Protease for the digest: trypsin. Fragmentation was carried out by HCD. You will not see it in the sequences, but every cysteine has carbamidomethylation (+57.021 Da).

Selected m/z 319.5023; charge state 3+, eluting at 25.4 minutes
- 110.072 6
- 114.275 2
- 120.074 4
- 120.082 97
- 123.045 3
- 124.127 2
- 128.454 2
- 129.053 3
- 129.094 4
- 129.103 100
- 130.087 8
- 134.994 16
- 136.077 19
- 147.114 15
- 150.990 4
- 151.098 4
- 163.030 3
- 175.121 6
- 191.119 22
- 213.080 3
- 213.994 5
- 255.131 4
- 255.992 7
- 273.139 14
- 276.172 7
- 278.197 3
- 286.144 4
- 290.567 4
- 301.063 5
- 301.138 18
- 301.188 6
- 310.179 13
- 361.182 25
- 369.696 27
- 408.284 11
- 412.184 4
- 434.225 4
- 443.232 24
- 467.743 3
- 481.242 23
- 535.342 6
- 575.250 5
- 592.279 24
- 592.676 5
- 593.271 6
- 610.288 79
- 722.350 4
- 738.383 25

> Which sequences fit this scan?
AFKEGNYK
Confidence in the match: confident
Not ruled out: none

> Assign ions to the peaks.
120.082 F immonium; 129.103 y1-18; 130.087 y1-17; 136.077 Y immonium; 147.114 y1; 191.119 a2; 276.172 int. FK; 310.179 y2; 361.182 y6-17^2+; 369.696 y6^2+; 434.225 y7-18^2+; 443.232 y7^2+; 481.242 y4; 592.279 y5-18; 610.288 y5; 738.383 y6

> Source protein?
DnaJ homolog subfamily C member 7 (DNAJC7, Q99615), residues 266 to 273.

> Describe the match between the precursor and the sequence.
Calculated m/z 319.4994 implies an error of +9.1 ppm.

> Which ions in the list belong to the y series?
y1, y2, y4, y5, y6 and y7.

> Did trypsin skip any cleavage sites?
1 altogether: after K3.